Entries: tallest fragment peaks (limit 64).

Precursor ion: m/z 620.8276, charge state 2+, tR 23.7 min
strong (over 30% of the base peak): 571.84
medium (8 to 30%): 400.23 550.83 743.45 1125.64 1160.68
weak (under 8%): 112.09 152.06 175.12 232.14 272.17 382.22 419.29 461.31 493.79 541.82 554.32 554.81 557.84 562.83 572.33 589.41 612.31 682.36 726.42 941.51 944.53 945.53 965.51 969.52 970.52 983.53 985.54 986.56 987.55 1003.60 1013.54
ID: (tmtpro)-RGVGS(ph)PAGR
Match probability: 99%
Molecular formula: C42[13C]7H87N16[15N]2O17P; Calculated mass: 1239.6410 Da; Mass error: -0.3 ppm; Intensity explained: 53%; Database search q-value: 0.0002; Measured neutral mass: 1239.641 Da; Residues the ladder does not order: G2-S5, P6-A7
Fragment ions:
ion	m/z
y1	175.12
y2	232.14
y4	400.23
b1	461.31
y4-H2O	382.22
y8-H3PO4	682.36
b5-H3PO4	743.45
a3	589.41
p-H3PO4^2	571.84
p-NH3^2	612.31
immonium R-NH3	112.09

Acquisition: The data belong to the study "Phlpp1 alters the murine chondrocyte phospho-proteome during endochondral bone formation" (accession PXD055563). Sample source (organism): Mus musculus. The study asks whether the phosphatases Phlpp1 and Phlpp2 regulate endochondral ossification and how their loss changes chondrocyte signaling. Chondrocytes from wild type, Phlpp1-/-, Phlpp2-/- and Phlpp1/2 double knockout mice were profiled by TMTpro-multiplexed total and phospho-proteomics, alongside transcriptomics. The sample: material: chondrocytes; extract: phosphopeptide enriched (Fe-NTA); fraction: 03. Enzymatic digestion was performed using trypsin. The data come from Orbitrap Fusion Lumos.